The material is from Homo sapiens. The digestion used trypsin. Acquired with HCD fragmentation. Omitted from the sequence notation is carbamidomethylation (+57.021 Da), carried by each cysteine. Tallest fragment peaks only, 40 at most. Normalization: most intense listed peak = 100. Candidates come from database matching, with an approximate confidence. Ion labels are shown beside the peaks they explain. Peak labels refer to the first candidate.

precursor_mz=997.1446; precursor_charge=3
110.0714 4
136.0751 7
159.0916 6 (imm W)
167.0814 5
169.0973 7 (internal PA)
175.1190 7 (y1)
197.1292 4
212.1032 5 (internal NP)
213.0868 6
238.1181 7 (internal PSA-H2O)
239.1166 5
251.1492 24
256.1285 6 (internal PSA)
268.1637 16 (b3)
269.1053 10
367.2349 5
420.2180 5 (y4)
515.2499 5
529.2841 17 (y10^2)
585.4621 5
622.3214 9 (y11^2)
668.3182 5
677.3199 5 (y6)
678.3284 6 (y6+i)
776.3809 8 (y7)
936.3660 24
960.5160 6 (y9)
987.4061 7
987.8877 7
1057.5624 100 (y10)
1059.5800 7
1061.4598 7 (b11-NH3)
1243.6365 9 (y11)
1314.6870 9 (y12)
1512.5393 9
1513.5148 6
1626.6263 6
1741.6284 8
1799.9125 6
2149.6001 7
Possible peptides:
1. IGPGSGFSNFNPNSNPSAWPALVQEGTSR as its M+1 isotope	likely
2. IGPGSGFSNFNPN[+0.9840]SNPSAWPALVQEGTSR	long shot
3. IGPGSGFSNFNPNSN[+0.9840]PSAWPALVQEGTSR	long shot
4. IGPGSGFSNFN[+0.9840]PNSNPSAWPALVQEGTSR	long shot
Species: Homo sapiens; Observed mass: 2988.412 Da (M+1 peak)